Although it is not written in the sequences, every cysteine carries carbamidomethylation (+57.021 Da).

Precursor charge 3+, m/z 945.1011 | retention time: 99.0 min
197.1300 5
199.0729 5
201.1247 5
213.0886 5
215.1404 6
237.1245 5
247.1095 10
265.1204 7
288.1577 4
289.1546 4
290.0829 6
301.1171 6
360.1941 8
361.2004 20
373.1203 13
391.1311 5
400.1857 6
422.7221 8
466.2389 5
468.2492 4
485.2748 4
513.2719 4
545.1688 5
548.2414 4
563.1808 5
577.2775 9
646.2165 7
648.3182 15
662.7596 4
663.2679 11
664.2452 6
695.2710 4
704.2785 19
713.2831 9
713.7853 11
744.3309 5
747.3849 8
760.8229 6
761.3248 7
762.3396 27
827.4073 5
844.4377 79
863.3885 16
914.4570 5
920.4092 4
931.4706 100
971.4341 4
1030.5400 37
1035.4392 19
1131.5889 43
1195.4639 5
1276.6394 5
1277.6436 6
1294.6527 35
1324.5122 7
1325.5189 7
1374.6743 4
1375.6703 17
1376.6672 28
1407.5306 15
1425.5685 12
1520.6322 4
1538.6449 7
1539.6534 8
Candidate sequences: no reliable match

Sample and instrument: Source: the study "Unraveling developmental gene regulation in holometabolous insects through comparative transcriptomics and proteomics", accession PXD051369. Sample organism: Bombyx mori. Sample details: material: whole animal; time: egg, freshly laid (white); stage: egg. Digestion enzyme: trypsin. Fragmentation: HCD; instrument: Orbitrap Exploris 480.